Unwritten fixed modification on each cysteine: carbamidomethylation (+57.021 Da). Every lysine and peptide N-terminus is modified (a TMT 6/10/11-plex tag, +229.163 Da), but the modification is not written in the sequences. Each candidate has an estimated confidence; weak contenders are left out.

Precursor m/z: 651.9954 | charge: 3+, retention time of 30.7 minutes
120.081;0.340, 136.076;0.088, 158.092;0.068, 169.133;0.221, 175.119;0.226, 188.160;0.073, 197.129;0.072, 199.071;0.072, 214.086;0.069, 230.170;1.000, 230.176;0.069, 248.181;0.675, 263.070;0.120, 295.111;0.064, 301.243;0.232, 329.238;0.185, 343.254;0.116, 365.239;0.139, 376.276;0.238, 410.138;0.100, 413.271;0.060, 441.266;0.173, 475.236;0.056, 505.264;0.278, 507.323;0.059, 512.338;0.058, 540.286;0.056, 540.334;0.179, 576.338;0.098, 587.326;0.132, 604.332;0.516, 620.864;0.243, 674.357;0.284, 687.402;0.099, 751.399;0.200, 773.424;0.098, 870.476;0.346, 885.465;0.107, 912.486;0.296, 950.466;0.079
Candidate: M(+15.99)GAVFM(+15.99)DAPVSGGVGAAR, 0.90
Modified residues: oxidation on M1 and oxidation on M6 | Matched intensity: 55% | Protein match: 3-hydroxyisobutyrate dehydrogenase, mitochondrial (Hibadh, P29266) | Location: 149-166 | Species: Rattus norvegicus
Interpreted peaks:
230.170 cleaved tag
604.332 b4
870.476 y10
120.081 immonium F
674.357 y8
505.264 b3
175.119 y1
751.399 b5
540.334 b4-CH4SO
441.266 b3-CH4SO
587.326 y7
410.138 int FM(+15.99)D
687.402 b5-CH4SO
576.338 a4
773.424 y9
158.092 y1-NH3

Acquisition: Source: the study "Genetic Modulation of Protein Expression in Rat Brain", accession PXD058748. The biological material was derived from Rattus norvegicus. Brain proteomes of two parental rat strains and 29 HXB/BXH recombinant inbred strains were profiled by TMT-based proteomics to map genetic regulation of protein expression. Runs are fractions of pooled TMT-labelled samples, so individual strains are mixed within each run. Recorded for this sample: material: whole brain. Peptides were produced with trypsin as the protease. Measured on Orbitrap Fusion (HCD).